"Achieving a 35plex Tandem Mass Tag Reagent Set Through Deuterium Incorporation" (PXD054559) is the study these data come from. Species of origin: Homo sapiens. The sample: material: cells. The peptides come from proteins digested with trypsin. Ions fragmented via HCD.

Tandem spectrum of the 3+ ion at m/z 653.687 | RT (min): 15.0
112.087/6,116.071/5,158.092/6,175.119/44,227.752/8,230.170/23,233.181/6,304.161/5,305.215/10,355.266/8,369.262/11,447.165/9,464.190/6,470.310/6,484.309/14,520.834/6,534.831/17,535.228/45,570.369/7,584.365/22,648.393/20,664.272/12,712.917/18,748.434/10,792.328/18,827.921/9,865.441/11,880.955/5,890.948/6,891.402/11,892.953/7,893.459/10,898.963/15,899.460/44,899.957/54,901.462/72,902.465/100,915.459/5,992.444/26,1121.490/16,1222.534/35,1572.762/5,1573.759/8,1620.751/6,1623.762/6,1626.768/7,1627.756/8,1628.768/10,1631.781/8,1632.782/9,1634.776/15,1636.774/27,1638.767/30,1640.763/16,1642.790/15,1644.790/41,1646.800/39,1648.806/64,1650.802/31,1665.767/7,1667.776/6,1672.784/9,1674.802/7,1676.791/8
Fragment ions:
- 175.119: y1
- 304.161: y2
- 464.190: y3
- 535.228: y4
- 664.272: y5
- 792.328: y6
- 891.402: y7
- 992.444: y8
- 1121.490: y9
- 1222.534: y10
- 369.262: b1++
- 484.309: b3++
- 534.831: b4++
- 584.365: b5++
- 648.393: b6++
- 712.917: b7++
- 748.434: b8++
- 158.092: y1-NH3
- 447.165: y3-NH3
- 112.087: immonium R-NH3
- 305.215: intact tag
Top hit: [TMTpro]-K[TMTpro]TETVQEAC[Carbamidomethyl]ER
Certainty: 0.99
Other contenders: none
Calculated mass: 1958.0388 Da
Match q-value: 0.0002
Protein: DNA fragmentation factor subunit alpha (DFFA, O00273)
Taxon: Homo sapiens
Neutral mass: 1958.039 Da